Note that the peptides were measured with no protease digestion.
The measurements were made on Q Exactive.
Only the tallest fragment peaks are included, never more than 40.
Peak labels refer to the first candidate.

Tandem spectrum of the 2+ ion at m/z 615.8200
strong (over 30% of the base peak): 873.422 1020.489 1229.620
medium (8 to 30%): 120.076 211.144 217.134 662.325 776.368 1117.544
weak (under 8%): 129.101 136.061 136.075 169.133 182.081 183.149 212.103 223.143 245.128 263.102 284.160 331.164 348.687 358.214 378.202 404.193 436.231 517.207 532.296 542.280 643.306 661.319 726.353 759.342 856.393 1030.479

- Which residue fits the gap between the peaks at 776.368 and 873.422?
  The spacing comes out at 97.054. That corresponds to proline (P), residue mass 97.053.

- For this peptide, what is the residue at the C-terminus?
  Phenylalanine (F)

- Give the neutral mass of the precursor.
  First m/z − 1.00728, then × 2: 1229.625 Da.

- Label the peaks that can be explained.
  y3 436.23 | y5 662.33 | y6 776.37 | y7 873.42 | y8 1020.49 | y9 1117.54 | b2 211.14 | b3 358.21 | y2-NH3 263.10 | y6-NH3 759.34 | y7-NH3 856.39 | a2 183.15 | internal PN 212.10 | internal PF-CO 217.13 | internal PF 245.13

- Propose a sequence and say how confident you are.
  LPFPNPERNF
Probability correct: 99%

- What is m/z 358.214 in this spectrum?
  m/z 358.214 is labelled b3, which refers to the first 3 residues (LPF), charge 1+.